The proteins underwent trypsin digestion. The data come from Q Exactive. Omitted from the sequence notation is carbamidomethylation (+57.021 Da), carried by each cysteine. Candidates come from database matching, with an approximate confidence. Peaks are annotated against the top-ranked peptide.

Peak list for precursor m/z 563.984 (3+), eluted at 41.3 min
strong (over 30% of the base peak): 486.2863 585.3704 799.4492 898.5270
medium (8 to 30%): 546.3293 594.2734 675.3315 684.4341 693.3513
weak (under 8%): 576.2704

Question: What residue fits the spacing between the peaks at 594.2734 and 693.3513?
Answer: Subtraction gives 99.0779, which matches the residue mass of valine (V) (99.0684).

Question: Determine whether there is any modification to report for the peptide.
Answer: Negative.

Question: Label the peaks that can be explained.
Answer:
| m/z | ion |
|---|---|
| 486.2863 | y(4) |
| 576.2704 | b(5)-H2O |
| 585.3704 | y(5) |
| 594.2734 | b(5) |
| 675.3315 | b(6)-H2O |
| 684.4341 | y(6) |
| 693.3513 | b(6) |
| 799.4492 | y(7) |
| 898.5270 | y(8) |

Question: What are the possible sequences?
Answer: TLSYEVVVDVVPELK
Certainty: 99%
Other contenders: none

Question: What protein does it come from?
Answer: Trigger factor-like protein TIG, Chloroplastic (TIG, Q8S9L5), residues 206 to 220; number of other genes with the same peptide: 1.

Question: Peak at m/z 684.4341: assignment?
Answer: m/z 684.4341, ion y(6), the last 6 residues (VVPELK), charge 1+.

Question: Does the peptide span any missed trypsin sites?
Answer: None were missed.